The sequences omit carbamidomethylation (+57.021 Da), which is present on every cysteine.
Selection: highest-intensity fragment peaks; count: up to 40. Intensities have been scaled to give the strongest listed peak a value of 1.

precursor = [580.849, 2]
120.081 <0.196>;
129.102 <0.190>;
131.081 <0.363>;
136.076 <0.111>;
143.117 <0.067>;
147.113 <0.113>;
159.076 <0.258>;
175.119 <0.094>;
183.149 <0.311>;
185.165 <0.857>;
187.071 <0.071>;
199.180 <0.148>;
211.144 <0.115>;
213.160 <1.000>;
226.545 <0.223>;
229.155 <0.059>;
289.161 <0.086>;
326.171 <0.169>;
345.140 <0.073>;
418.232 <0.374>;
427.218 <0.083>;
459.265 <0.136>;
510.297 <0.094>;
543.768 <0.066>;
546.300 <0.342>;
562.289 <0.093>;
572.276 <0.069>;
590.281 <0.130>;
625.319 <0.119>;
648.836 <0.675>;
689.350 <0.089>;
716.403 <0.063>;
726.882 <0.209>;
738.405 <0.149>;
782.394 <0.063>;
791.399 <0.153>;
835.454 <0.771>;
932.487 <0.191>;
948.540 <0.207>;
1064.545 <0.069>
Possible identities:
#1 VLLPLDTYVK: 0.99
Modifications: none | Share of listed intensity explained: 57% | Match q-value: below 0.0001 | Neutral mass: 1159.683 Da | Termini: one end was not made by the enzyme | Order not fixed by the main ion series: V1-L2, T7-V9
Marked peaks:
- 129.102: y1-H2O
- 136.076: imm. Y
- 147.113: y1
- 183.149: int LP-CO
- 185.165: a2
- 211.144: int LP
- 213.160: b2
- 229.155: y2-NH3
- 326.171: int PLD
- 418.232: y7 2+
- 427.218: int PLDT
- 510.297: y4
- 590.281: int PLDTY
- 625.319: y5
- 689.350: int PLDTYV
- 738.405: y6
- 835.454: y7
- 948.540: y8

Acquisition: Organism of origin: Fervidobacterium pennivorans DSM 9078. Experimental condition: strain: DSM 9078; genome: CP003260. Peptides were generated by digestion with trypsin. Mass spectrometer used: Orbitrap Exploris 480.